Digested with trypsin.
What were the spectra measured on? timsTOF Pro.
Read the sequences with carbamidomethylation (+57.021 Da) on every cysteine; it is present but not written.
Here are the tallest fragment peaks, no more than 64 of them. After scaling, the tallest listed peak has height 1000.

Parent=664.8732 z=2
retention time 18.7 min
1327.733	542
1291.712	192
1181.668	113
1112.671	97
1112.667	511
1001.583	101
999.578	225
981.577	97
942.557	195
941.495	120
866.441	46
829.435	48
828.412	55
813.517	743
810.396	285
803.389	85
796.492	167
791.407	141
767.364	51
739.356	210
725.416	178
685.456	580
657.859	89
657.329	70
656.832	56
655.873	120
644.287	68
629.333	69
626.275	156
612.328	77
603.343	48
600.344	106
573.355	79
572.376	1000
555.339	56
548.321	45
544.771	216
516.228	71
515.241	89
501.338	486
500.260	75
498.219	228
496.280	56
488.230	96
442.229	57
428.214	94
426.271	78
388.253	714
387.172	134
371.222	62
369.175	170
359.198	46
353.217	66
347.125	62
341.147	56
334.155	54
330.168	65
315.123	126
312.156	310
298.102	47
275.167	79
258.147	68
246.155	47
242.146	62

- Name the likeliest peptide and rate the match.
  1) ESLGEQLAILQK - 99%

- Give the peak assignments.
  [(572.376, "y(5)"), (813.517, "y(7)"), (388.253, "y(3)"), (685.456, "y(6)"), (1112.667, "y(10)"), (501.338, "y(4)"), (312.156, "b(3)-H2O"), (810.396, "b(8)-H2O"), (498.219, "b(5)-H2O"), (999.578, "y(9)"), (739.356, "b(7)-H2O"), (942.557, "y(8)"), (369.175, "b(4)-H2O"), (796.492, "y(7)-NH3"), (626.275, "b(6)-H2O"), (655.873, "precursor-H2O 2+"), (941.495, "b(9)"), (1181.668, "y(11)-H2O"), (600.344, "y(11) 2+"), (981.577, "y(9)-H2O"), (488.230, "a(5)"), (428.214, "internal LGEQ"), (275.167, "y(2)"), (426.271, "internal QLAI"), (516.228, "b(5)"), (644.287, "b(6)"), (258.147, "y(2)-NH3"), (330.168, "b(3)"), (371.222, "y(3)-NH3"), (442.229, "internal EQLA"), (828.412, "b(8)"), (548.321, "y(10)-NH3 2+")]

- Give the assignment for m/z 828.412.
  For m/z 828.412, the assignment is b(8): the first 8 residues (ESLGEQLA), charge 1+.

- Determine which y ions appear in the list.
  y2, y3, y4, y5, y6, y7, y8, y9, y10 and y11.

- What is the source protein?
  Sterol 3-beta-glucosyltransferase (ATG26, Q06321), residues 400 to 411.

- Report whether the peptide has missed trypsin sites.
  No missed cleavages.